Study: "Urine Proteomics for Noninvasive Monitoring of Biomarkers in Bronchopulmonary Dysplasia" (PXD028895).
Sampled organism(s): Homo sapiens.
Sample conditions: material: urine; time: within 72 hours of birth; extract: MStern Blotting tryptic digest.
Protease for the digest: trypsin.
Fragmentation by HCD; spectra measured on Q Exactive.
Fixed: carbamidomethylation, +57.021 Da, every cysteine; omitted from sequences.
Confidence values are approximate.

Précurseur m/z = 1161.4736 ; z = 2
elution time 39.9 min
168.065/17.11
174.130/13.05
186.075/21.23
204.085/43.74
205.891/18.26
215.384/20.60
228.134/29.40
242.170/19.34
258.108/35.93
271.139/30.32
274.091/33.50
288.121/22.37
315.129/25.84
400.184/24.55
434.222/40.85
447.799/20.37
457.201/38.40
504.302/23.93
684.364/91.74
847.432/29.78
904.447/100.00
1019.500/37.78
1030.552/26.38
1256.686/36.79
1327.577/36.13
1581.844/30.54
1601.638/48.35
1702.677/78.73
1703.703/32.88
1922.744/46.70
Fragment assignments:
434.22 y4
684.36 y6
847.43 y7
904.45 y8
1601.64 y13
1702.68 y14
1922.74 y16
271.14 b2
400.18 b3
457.20 b4
258.11 int QE
315.13 int QEG
Peptide: [Carbamyl]-VQEGYTCDCFDGYHLDTAK
Probability: 0.90
Calculated monoisotopic mass: 2320.9365 Da | Matched intensity: 55% | Source protein: Latent-transforming growth factor beta-binding protein 1 (LTBP1, Q14766) | Taxon: Homo sapiens | Measured neutral mass: 2320.933 Da